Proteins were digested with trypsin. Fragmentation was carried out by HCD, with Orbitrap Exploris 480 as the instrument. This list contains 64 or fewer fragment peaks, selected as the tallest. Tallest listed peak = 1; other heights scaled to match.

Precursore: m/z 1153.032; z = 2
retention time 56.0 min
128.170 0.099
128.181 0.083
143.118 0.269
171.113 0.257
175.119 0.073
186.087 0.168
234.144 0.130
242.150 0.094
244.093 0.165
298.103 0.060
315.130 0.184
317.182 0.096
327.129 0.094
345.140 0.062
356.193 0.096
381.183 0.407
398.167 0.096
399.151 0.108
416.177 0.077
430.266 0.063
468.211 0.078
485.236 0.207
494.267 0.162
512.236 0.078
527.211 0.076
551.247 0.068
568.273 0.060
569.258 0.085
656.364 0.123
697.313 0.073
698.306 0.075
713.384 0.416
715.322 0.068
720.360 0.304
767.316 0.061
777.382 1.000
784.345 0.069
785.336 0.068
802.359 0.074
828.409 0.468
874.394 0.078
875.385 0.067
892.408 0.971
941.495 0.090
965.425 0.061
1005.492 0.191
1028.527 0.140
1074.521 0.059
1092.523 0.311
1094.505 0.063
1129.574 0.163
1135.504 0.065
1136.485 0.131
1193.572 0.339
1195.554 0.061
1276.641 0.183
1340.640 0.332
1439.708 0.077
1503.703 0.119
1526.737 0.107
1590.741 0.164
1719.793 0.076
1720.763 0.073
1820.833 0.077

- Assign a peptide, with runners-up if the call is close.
  AVANETESYFTSIN(+0.98)GPEIM(+15.99)SK (secure)

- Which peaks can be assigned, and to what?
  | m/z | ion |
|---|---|
| 777.38 | y7 |
| 892.41 | y8 |
| 828.41 | y8-CH4SO |
| 713.38 | y7-CH4SO |
| 381.18 | y3 |
| 1193.57 | y11 |
| 1340.64 | y12 |
| 1092.52 | y10 |
| 720.36 | y6 |
| 143.12 | a2 |
| 171.11 | b2 |
| 485.24 | b5 |
| 1005.49 | y9 |
| 315.13 | internal ANE |
| 1276.64 | y12-CH4SO |
| 186.09 | internal AN |
| 244.09 | internal NE |
| 1590.74 | y14 |
| 1129.57 | y11-CH4SO |
| 494.27 | y4 |
| 1028.53 | y10-CH4SO |
| 234.14 | y2 |
| 656.36 | y6-CH4SO |
| 1503.70 | y13 |
| 399.15 | internal N(+0.98)GPE |
| 1526.74 | y14-CH4SO |
| 317.18 | y3-CH4SO |
| 356.19 | b4 |
| 327.13 | internal NET-H2O |
| 242.15 | b3 |
| 941.50 | y9-CH4SO |
| 569.26 | b6-NH3 |
| 468.21 | b5-NH3 |
| 874.39 | y8-H2O |
| 1820.83 | y16 |
| 1439.71 | y13-CH4SO |
| 416.18 | internal ANET |
| 527.21 | internal ESYF |
| 1719.79 | y15 |
| 698.31 | b7-NH3 |
| 802.36 | b8 |
| 697.31 | b7-H2O |
| 784.35 | b8-H2O |
| 785.34 | b8-NH3 |
| 715.32 | b7 |
| 875.39 | y8-NH3 |
| 430.27 | y4-CH4SO |
| 345.14 | internal NET |
| 965.43 | b9 |
| 568.27 | b6-H2O |
| 1074.52 | y10-H2O |

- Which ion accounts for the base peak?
  Peak m/z 777.382 -> y7: the last 7 residues (GPEIMSK), charge 1+.

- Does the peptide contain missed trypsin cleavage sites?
  No missed sites.

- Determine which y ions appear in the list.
  y2, y3, y4, y6, y7, y8, y9, y10, y11, y12, y13, y14, y15 and y16.

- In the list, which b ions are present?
  b2, b3, b4, b5, b7, b8 and b9.